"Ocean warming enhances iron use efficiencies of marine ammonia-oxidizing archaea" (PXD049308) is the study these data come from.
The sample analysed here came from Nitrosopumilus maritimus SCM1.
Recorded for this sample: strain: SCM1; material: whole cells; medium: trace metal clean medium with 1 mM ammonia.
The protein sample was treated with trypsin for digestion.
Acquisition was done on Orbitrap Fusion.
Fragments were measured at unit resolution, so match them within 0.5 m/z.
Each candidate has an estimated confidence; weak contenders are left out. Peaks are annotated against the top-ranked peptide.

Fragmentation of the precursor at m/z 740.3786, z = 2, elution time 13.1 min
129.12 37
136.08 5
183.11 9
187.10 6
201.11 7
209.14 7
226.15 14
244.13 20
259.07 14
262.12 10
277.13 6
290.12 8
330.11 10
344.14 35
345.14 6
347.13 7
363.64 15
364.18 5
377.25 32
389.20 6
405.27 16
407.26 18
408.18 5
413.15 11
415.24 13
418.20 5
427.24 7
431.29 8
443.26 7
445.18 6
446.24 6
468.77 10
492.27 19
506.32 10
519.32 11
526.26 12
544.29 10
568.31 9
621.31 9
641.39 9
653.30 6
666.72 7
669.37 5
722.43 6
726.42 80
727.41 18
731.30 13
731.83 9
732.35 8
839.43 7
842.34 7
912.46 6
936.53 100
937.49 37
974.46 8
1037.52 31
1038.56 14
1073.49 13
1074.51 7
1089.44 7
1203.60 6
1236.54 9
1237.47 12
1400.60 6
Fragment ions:
y3	377.25
y4	492.27
y6	726.42
y6(2+)	363.64
y7	839.43
y8	936.53
y8(2+)	468.77
y9	1037.52
y9(2+)	519.32
b3	344.14
b4	443.26
b5	544.29
b6	641.39
b12(2+)	653.30
y2-17	259.07
b5-18	526.26
a2	201.11
a4	415.24
p-18(2+)	731.30
y6 iso1	727.41
y8 iso1	937.49
y9 iso1	1038.56
Peptide: IDDVTPIPHDTTR 0.99
Error: +4.1 ppm
Bond coverage: 8 of 12
Organism: Nitrosopumilus maritimus
Measured neutral mass: 1478.743 Da
Stretches of unproven order: I1-D3, P8-H9